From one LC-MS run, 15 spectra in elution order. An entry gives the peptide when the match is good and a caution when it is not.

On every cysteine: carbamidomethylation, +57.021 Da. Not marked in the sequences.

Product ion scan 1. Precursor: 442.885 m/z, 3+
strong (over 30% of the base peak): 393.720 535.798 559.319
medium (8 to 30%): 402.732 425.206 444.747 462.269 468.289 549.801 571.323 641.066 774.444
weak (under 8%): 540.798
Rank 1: SAS(+79.97)LNSKPSSLR, fairly high or S(+79.97)ASLNSKPSSLR, very low
Modifications: phosphorylation on S3
Fragment annotation, taking the likeliest candidate:
462.269,y4+
559.319,y5+
774.444,y7+
444.747,y8++
535.798,y10-H3PO4++
571.323,y11-H3PO4++

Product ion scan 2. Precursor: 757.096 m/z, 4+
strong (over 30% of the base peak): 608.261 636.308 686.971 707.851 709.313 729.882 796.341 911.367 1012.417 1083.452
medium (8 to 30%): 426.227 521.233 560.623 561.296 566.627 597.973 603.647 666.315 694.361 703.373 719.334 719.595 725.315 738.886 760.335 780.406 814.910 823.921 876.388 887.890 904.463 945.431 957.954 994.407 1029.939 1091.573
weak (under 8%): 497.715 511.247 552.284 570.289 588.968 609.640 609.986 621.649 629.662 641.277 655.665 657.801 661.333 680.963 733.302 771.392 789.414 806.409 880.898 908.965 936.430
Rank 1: QEKPAEKPAET(+79.97)PVATSPTATDSTSGDSSR, medium or QEKPAEKPAETPVATS(+79.97)PTATDSTSGDSSR, very low
Fragment annotation, taking the likeliest candidate:
521.233,y5+
608.261,y6+
709.313,y7+
796.341,y8+
911.367,y9+
1012.417,y10+
1083.452,y11+
641.277,y13++
994.407,y10-H2O+
694.361,b13-H3PO4++
729.882,b14-H3PO4++
780.406,b15-H3PO4++
823.921,b16-H3PO4++

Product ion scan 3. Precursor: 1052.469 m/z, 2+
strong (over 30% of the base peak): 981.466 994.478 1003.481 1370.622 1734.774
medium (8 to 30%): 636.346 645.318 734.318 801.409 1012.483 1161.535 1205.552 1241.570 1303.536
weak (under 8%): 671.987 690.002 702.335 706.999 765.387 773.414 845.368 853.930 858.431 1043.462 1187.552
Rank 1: KSSEGGVGVGPGGGDEPPTS(+79.97)PR, medium or KSSEGGVGVGPGGGDEPPT(+79.97)SPR, very low
Fragment annotation, taking the likeliest candidate:
734.318,y6+
1303.536,y13+
645.318,b7+
702.335,b8+
801.409,b9+
858.431,b10+
1241.570,b15+
1370.622,b16+
636.346,y6-H3PO4+
765.387,y7-H3PO4+
845.368,y7-H2O+
1205.552,y13-H3PO4+
994.478,b12-H2O+
1734.774,b20-H3PO4+
773.414,a9+
1003.481,p-H3PO4++
1043.462,p-H2O++

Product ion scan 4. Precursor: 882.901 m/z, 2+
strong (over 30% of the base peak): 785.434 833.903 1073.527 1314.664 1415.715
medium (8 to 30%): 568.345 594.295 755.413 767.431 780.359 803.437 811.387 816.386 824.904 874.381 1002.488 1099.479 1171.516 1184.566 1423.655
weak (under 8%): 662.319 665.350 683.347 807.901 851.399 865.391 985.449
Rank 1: NHTLQADSYS(+79.97)PNLPK, fairly high or NHTLQADS(+79.97)YSPNLPK, very low
Modifications: phosphorylation on S10
Fragment annotation, taking the likeliest candidate:
568.345,y5+
985.449,y8+
1171.516,y10+
594.295,b5+
780.359,b7+
1002.488,y9-H3PO4+
1073.527,y10-H3PO4+
1314.664,y12-H3PO4+
1415.715,y13-H3PO4+
1099.479,b10-H3PO4+
1423.655,b13-H3PO4+
833.903,p-H3PO4++
874.381,p-NH3++

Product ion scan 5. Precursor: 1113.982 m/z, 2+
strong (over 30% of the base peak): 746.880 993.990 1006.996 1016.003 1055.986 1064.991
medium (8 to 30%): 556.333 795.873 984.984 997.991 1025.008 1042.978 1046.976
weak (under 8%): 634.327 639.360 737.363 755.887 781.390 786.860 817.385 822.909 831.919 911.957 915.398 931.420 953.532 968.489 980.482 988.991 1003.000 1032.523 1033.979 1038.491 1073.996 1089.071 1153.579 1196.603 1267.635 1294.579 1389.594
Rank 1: (-17.03)-QGSITS(+79.97)PQANEQSVT(+79.97)PQRR, low or (-17.03)-QGS(+79.97)ITSPQANEQSVT(+79.97)PQRR, very low or (-17.03)-QGSITS(+79.97)PQANEQS(+79.97)VTPQRR, very low
Fragment annotation, taking the likeliest candidate:
556.333,y4+
1294.579,y10+
795.873,y13++
639.360,y5-H3PO4+
953.532,y8-H3PO4+
1196.603,y10-H3PO4+
1267.635,y11-H3PO4+
634.327,y11-H3PO4++
746.880,y13-H3PO4++
786.860,y13-H2O++
1064.991,p-H3PO4++

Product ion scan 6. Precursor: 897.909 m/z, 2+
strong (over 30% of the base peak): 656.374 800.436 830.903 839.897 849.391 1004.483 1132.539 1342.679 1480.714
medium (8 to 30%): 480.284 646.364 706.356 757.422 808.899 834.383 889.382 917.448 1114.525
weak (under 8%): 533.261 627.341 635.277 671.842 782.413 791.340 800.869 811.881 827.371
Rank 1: TPSS(+79.97)PLQSCTPSLSPR, medium or T(+79.97)PSSPLQSCTPSLSPR, very low
Fragment annotation, taking the likeliest candidate:
656.374,y6+
757.422,y7+
917.448,y8+
1004.483,y9+
1132.539,y10+
1342.679,y12+
671.842,y12++
791.340,b7+
1114.525,y10-H2O+
706.356,y13-H3PO4++
889.382,p-NH3++

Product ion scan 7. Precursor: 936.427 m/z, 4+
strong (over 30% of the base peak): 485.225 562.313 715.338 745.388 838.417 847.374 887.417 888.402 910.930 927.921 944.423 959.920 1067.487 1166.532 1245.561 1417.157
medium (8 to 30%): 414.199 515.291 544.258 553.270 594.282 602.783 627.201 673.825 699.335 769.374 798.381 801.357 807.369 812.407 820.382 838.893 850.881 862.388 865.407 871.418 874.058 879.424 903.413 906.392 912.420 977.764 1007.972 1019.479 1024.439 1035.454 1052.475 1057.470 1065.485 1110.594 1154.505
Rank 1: LSSGPEQITLEASSTEGHPGAPS(+79.97)PQHTDQTEAFQK, fairly high
Modifications: phosphorylation on S23
Fragment annotation:
1067.487,y9+
602.783,y10++
715.338,y12++
847.374,y14++
959.920,y17++
906.392,y25+++
977.764,y27+++
699.335,b7+
812.407,b8+
798.381,y14-H3PO4++
910.930,y17-H3PO4++
1007.972,y19-H3PO4++
1166.532,y22-H3PO4++
1245.561,y24-H3PO4++
1417.157,y27-H3PO4++
553.270,b6-H2O+
1065.485,b22-NH3++

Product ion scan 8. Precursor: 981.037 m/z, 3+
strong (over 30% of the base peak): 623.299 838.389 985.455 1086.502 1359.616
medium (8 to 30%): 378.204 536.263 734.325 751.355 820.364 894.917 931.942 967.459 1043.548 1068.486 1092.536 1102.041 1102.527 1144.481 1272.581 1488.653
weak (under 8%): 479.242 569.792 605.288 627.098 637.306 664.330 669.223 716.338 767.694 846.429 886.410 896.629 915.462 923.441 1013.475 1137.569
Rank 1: GNSS(+79.97)DHEGCWNEESWTFSQSGTSGSK, low or GNS(+79.97)SDHEGCWNEESWTFSQSGTSGSK, low
Fragment annotation, taking the likeliest candidate:
378.204,y4+
479.242,y5+
536.263,y6+
623.299,y7+
751.355,y8+
838.389,y9+
985.455,y10+
1086.502,y11+
1272.581,y12+
1359.616,y13+
1488.653,y14+
605.288,y7-H2O+
734.325,y8-NH3+
820.364,y9-H2O+
1068.486,y11-H2O+

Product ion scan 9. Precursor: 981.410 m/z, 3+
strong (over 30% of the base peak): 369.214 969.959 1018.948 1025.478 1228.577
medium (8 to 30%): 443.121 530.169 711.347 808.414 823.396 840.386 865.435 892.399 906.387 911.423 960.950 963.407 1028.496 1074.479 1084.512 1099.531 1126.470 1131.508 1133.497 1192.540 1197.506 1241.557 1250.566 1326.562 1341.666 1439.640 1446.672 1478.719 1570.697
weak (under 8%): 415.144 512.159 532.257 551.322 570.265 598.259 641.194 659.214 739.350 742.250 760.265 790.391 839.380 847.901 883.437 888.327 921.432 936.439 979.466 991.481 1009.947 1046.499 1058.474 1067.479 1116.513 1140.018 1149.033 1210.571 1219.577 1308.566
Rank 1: ESEDSETQPFDTHLEAYGPCLS(+79.97)PPR, high
Modifications: phosphorylation on S22
Fragment annotation:
906.387,y7+
963.407,y8+
1126.470,y9+
1197.506,y10+
1326.562,y11+
1439.640,y12+
839.380,y14++
1018.948,y17++
1133.497,y19++
1241.557,y21++
551.322,y5-H3PO4+
711.347,y6-H3PO4+
808.414,y7-H3PO4+
865.435,y8-H3PO4+
1028.496,y9-H3PO4+
1099.531,y10-H3PO4+
1228.577,y11-H3PO4+
1341.666,y12-H3PO4+
1478.719,y13-H3PO4+
790.391,y14-H3PO4++
847.901,y15-H3PO4++
921.432,y16-H3PO4++
969.959,y17-H3PO4++
1009.947,y17-H2O++
1074.479,y18-NH3++
1084.512,y19-H3PO4++
1149.033,y20-H3PO4++
1192.540,y21-H3PO4++
530.169,b5-H2O+
659.214,b6-H2O+
760.265,b7-H2O+
888.327,b8-H2O+
598.259,int. PFDTH

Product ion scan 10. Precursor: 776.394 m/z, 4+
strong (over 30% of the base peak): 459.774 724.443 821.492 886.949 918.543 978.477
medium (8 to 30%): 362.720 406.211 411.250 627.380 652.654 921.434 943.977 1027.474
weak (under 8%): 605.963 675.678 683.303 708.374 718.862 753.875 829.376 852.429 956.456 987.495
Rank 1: NSPGLGSLVS(+79.97)PHGPHMPPAASIPPPPGLGGVK, very low or NS(+79.97)PGLGSLVSPHGPHMPPAASIPPPPGLGGVK, very low or NSPGLGS(+79.97)LVSPHGPHMPPAASIPPPPGLGGVK, very low
Fragment annotation, taking the likeliest candidate:
627.380,y7+
724.443,y8+
362.720,y8++
821.492,y9+
411.250,y9++
918.543,y10+
459.774,y10++
708.374,b8-H2O+
943.977,b20-H3PO4++
987.495,b21-H3PO4++
1027.474,b21-H2O++

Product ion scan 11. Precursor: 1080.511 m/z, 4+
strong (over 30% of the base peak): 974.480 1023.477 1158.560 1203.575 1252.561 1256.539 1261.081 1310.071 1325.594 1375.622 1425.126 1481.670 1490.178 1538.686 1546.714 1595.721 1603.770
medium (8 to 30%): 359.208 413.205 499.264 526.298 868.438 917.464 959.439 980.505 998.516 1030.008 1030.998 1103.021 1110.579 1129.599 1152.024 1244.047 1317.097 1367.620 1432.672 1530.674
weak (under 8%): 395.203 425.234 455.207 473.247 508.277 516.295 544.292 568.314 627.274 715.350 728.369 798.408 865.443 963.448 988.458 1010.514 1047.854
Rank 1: IETSIGQSTVIIDLTEDSNEQPDSLVDHNKLNSEAS(+79.97)PSR, medium or IETSIGQSTVIIDLTEDSNEQPDSLVDHNKLNS(+79.97)EASPSR, very low
Fragment annotation, taking the likeliest candidate:
359.208,y3+
1023.477,y18++
1152.024,y20++
1252.561,y22++
1310.071,y23++
1425.126,y25++
1481.670,y26++
1595.721,y28++
544.292,b5+
917.464,b9+
1129.599,b11+
499.264,y5-H3PO4+
715.350,y7-H3PO4+
868.438,y16-H3PO4++
974.480,y18-H3PO4++
1103.021,y20-H3PO4++
1203.575,y22-H3PO4++
1244.047,y22-NH3++
1261.081,y23-H3PO4++
1325.594,y24-H3PO4++
1432.672,y26-H3PO4++
1490.178,y27-H3PO4++
1530.674,y27-NH3++
1546.714,y28-H3PO4++
413.205,b4-H2O+
526.298,b5-H2O+
798.408,b8-H2O+
998.516,b10-H2O+

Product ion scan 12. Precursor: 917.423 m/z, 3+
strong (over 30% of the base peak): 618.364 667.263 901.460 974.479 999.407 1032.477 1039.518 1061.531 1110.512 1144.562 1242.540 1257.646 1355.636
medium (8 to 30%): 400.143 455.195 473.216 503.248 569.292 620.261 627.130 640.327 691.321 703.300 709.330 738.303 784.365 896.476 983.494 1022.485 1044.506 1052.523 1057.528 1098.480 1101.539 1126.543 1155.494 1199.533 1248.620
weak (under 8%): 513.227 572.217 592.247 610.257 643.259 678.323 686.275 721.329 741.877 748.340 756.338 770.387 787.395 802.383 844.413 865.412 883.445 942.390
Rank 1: SESGGLGVSMVEYVLSSS(+79.97)PADKLDSR, medium or SESGGLGVSMVEYVLSS(+79.97)SPADKLDSR, very low
Fragment annotation, taking the likeliest candidate:
618.364,y5+
901.460,y8+
1155.494,y10+
1242.540,y11+
1355.636,y12+
678.323,y12++
1032.477,y18++
1110.512,y20++
787.395,y7-NH3+
1057.528,y10-H3PO4+
1144.562,y11-H3PO4+
1257.646,y12-H3PO4+
983.494,y18-H3PO4++
1061.531,y20-H3PO4++
400.143,b5-H2O+
513.227,b6-H2O+
756.338,b9-H2O+

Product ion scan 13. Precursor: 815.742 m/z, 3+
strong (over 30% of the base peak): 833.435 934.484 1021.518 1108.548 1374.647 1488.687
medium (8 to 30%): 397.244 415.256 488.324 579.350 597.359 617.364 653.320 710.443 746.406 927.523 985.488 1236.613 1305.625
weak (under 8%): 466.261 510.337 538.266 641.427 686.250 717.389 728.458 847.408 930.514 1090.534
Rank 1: SILTSLLLNSS(+79.97)QSSTSEETVLR, low or SILTSLLLNS(+79.97)SQSSTSEETVLR, very low or SILTS(+79.97)LLLNSSQSSTSEETVLR, very low
Fragment annotation, taking the likeliest candidate:
488.324,y4+
617.364,y5+
746.406,y6+
833.435,y7+
934.484,y8+
1021.518,y9+
1108.548,y10+
1236.613,y11+
415.256,b4+
728.458,b7+
1090.534,y10-H2O+
1305.625,y12-H3PO4+
653.320,y12-H3PO4++
397.244,b4-H2O+
597.359,b6-H2O+
710.443,b7-H2O+

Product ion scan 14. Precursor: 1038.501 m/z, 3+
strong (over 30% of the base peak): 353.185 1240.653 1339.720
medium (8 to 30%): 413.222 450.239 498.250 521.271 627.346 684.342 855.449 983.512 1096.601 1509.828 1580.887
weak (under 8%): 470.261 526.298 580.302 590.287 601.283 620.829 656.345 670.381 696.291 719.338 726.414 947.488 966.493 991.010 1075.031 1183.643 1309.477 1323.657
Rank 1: (-17.03)-QLQPASELWSS(+79.97)DGAAGLVGSLQEVTIHEK, low or (-17.03)-QLQPASELWS(+79.97)SDGAAGLVGSLQEVTIHEK, very low or (-17.03)-QLQPAS(+79.97)ELWSSDGAAGLVGSLQEVTIHEK, very low
Fragment annotation, taking the likeliest candidate:
526.298,y4+
627.346,y5+
726.414,y6+
855.449,y7+
983.512,y8+
1096.601,y9+
1183.643,y10+
1240.653,y11+
620.829,y11++
1339.720,y12+
1509.828,y14+
353.185,b3+
450.239,b4+
521.271,b5+
966.493,y8-NH3+
590.287,b6-H2O+
719.338,b7-H2O+
470.261,int. LQEV

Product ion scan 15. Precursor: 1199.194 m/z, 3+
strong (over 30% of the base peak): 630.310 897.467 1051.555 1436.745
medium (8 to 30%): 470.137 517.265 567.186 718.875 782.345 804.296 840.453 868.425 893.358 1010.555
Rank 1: CGEAS(+79.97)PPSAACGS(+79.97)PASQLVATPSLELGPIPAGEEK, very low or CGEAS(+79.97)PPSAACGSPASQLVAT(+79.97)PSLELGPIPAGEEK, very low or CGEASPPSAACGS(+79.97)PASQLVAT(+79.97)PSLELGPIPAGEEK, very low
Fragment annotation, taking the likeliest candidate:
630.310,y6+
840.453,y8+
897.467,y9+
1010.555,y10+
1436.745,y14+
718.875,y14++

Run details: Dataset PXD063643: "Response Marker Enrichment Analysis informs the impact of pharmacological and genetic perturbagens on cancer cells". The sample analysed here came from Homo sapiens. Sample conditions: strain: P31/FUJ; material: acute myeloid leukaemia cell line cells; health: acute myeloid leukaemia; treatment: cytarabine; dose: 2 µM; time: 2 h; extract: phosphopeptide enrichment (TiO2). Digestion: trypsin. Note that the instrument was Q Exactive.